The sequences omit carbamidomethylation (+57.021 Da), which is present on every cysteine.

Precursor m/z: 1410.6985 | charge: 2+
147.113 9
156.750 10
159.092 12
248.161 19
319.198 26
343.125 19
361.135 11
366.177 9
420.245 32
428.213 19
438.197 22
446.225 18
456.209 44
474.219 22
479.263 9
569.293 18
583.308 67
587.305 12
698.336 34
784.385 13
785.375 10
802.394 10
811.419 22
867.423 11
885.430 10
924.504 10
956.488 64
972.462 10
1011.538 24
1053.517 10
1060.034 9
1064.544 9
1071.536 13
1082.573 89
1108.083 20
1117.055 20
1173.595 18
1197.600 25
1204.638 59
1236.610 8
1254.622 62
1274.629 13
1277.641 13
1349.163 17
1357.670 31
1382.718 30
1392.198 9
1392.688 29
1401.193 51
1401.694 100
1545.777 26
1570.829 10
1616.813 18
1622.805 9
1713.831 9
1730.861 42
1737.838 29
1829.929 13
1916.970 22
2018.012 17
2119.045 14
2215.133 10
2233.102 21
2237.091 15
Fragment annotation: 147.113: y1, 248.161: y2, 319.198: y3, 343.125: b4-H2O, 361.135: b4, 420.245: y4, 446.225: a5, 456.209: b5-H2O, 474.219: b5, 569.293: b6-H2O, 583.308: y5, 587.305: b6, 698.336: y6, 784.385: b8-H2O, 785.375: b8-NH3, 802.394: b8, 811.419: y7, 885.430: b9-H2O, 924.504: y8, 972.462: b10-H2O, 1011.538: y9, 1060.034: y20(2+), 1071.536: b11-H2O, 1082.573: y10, 1117.055: y21(2+), 1173.595: y22(2+), 1197.600: y11, 1236.610: y12-H2O, 1254.622: y12, 1274.629: b13, 1382.718: y13, 1401.193: p-H2O(2+), 1401.694: p-NH3(2+), 1545.777: y14, 1616.813: y15, 1622.805: b16, 1713.831: y16-NH3, 1730.861: y16, 1737.838: b17, 1829.929: y17, 1916.970: y18, 2018.012: y19, 2119.045: y20, 2233.102: y21, 2237.091: b22
Top hit: EGSSIINTTSVNAYKGN(deam)ASLLDYTATK selected as M+1, probability 90%
PTMs: deamidation on N17 | Chemical formula: C121H195N31O46 | Bond coverage: 23 of 26 | Order not fixed by the main ion series: E1-S4

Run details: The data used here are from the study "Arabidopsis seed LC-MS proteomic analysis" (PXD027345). The specimen is from Arabidopsis thaliana. Sample conditions: strain: Columbia-0; material: germinating seeds; genotype: wild type; extract: total protein, chloroform/methanol precipitation, tryptic digest. Proteins were cut into peptides with trypsin. Measured on Q Exactive HF (HCD).